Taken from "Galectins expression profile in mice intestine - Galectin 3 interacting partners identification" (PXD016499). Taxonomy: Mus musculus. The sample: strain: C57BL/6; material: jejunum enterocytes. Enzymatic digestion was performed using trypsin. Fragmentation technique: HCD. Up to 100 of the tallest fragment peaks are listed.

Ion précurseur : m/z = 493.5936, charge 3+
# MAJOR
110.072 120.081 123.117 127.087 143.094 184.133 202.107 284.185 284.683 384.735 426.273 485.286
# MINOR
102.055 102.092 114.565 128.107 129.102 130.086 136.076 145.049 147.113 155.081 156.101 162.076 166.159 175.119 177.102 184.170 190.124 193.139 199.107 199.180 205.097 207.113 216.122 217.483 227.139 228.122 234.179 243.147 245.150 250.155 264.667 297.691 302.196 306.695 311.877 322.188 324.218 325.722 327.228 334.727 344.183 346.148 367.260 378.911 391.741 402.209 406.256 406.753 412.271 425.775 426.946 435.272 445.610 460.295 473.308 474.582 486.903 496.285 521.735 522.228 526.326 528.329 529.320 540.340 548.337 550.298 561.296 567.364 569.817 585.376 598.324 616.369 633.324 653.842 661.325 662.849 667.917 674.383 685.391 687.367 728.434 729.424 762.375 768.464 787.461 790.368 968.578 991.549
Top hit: GPEGFGFLLREEK (90%)
Modifications: none | Chemical formula: C68H103N17O20 | Monoisotopic mass: 1477.7565 Da | Share of listed intensity explained: 14% | Bonds covered: 9 of 12 | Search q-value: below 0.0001 | Protein: Na(+)/H(+) exchange regulatory cofactor NHE-RF4 (Nherf4, Q99MJ6) | Protein positions: 269-281 | Protein's organism: Mus musculus | Observed mass: 1477.759 Da | Residues whose order the peaks leave open: G6-F7, R10-E12
Fragment ions: 147.113 y1, 561.296 y4, 674.383 y5, 787.461 y6, 991.549 y8, 496.285 y8 2+, 569.817 y9 2+, 598.324 y10 2+, 662.849 y11 2+, 474.582 y12 3+, 155.081 b2, 129.102 y1-H2O, 130.086 y1-NH3, 653.842 y11-H2O 2+, 127.087 a2, 102.055 Imm-E, 120.081 Imm-F